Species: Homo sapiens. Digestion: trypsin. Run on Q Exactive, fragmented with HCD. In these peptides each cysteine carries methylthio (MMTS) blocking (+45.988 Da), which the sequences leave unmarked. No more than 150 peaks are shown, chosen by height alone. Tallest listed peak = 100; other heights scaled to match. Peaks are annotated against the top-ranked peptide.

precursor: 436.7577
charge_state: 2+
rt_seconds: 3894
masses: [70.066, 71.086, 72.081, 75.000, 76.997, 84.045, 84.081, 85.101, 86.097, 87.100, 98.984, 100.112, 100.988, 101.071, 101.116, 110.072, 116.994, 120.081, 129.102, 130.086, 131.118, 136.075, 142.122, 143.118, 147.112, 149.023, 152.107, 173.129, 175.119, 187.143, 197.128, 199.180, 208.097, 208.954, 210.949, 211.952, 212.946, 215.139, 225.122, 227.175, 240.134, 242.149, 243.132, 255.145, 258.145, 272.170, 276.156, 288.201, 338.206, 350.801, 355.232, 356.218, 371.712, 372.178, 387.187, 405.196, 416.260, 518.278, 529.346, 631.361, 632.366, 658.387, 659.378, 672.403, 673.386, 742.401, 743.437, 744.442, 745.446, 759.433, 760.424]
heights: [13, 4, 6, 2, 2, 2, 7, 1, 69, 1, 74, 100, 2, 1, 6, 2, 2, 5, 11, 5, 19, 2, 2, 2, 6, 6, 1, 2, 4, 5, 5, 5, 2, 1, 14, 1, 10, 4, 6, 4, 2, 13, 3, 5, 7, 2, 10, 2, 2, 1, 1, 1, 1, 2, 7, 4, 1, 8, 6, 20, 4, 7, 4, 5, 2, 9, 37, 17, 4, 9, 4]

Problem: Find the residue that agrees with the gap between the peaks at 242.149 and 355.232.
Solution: The gap is 113.083, which matches leucine or isoleucine (L/I), residue mass 113.084.

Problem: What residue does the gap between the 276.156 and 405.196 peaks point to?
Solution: That is a gap of 129.040, so it matches glutamate (E) (residue mass 129.043).

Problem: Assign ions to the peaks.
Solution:
147.112 y1
276.156 y2
405.196 y3
518.278 y4
631.361 y5
759.433 y6
242.149 b2
355.232 b3
129.102 y1-H2O
130.086 y1-NH3
258.145 y2-H2O
387.187 y3-H2O
742.401 y6-NH3
225.122 b2-NH3
338.206 b3-NH3
356.218 internal-LLE
372.178 internal-LEE
84.045 imm(E-H2O)
84.081 imm(K-NH3)
86.097 imm(L/I)
101.071 imm(Q)
87.100 imm(L/I) isotope
632.366 y5 isotope

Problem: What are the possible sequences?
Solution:
- LQLLEEK (very strong)

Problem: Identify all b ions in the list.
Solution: b2 and b3.

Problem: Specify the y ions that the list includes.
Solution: y1, y2, y3, y4, y5 and y6.